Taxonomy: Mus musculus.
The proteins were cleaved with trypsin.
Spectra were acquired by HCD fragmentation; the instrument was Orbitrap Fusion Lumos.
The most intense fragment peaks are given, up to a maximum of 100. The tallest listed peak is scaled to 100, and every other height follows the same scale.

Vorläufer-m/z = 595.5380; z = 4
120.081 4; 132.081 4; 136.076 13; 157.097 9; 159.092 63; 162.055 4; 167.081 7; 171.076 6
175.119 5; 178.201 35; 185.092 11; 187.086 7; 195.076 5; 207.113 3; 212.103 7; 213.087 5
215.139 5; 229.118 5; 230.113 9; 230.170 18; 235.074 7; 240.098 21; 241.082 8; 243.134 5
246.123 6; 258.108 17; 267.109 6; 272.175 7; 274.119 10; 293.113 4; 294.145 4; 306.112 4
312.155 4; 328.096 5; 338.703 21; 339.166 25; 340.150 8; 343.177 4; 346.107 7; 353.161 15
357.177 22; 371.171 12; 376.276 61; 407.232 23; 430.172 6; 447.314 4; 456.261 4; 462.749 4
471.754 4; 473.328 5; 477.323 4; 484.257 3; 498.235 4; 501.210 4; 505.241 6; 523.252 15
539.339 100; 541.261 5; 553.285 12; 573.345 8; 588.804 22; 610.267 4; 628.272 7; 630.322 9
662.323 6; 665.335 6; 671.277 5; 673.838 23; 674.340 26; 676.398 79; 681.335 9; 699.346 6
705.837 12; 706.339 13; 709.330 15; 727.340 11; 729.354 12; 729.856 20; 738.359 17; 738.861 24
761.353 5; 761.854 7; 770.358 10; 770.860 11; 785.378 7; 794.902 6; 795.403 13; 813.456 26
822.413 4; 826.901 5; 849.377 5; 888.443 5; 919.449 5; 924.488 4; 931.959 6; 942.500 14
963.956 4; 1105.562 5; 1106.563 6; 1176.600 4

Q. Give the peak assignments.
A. 376.276 = y1 +K(+229.16); 539.339 = y2 +Y; 676.398 = y3 +H; 338.703 = y3^2; 813.456 = y4 +H; 407.232 = y4^2; 942.500 = y5 +E; 471.754 = y5^2; 1105.562 = y6 +Y; 553.285 = y6^2; 1176.600 = y7 +A; 588.804 = y7^2; 662.323 = y8^2 +M(+15.99); 705.837 = y9^2 +S; 770.358 = y10^2 +E; 826.901 = y11^2 +L; 258.108 = b2 +QE; 357.177 = b3 +V; 541.261 = b5 +PS; 727.340 = b6 +W; 924.488 = y5-H2O; 462.749 = y5-H2O^2; 630.322 = y8-CH4SO^2; 673.838 = y9-CH4SO^2; 738.359 = y10-CH4SO^2; 761.353 = y10-H2O^2; 794.902 = y11-CH4SO^2; 240.098 = b2-H2O; 241.082 = b2-NH3; 339.166 = b3-H2O; 340.150 = b3-NH3; 523.252 = b5-H2O; 709.330 = b6-H2O; 822.413 = b7-H2O; 230.113 = a2; 699.346 = a6; 157.097 = int PS-CO; 167.081 = int PS-H2O; 185.092 = int PS; 215.139 = int LE-CO; 229.118 = int EV; 235.074 = int SM(+15.99); 243.134 = int LE; 246.123 = int SW-CO; 267.109 = int EH; 274.119 = int SW; 293.113 = int YE; 306.112 = int SM(+15.99)A; 353.161 = int PSW-H2O; 371.171 = int PSW; 430.172 = int YEH; 484.257 = int PSWL; 501.210 = int AYEH; 136.076 = Imm-Y; 159.092 = Imm-W; 230.170 = intact tag; 674.340 = y9-CH4SO^2+i; 706.339 = y9^2+i; 738.861 = y10-CH4SO^2+i; 761.854 = y10-H2O^2+i; 770.860 = y10^2+i; 1106.563 = y6+i

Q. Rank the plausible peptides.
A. QEVPSWLESM(+15.99)AYEHHYK(+229.16)
Confidence: 0.99
Next best: none close

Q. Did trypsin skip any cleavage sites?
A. Missed sites: 0.

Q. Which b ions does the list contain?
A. b2, b3, b5 and b6.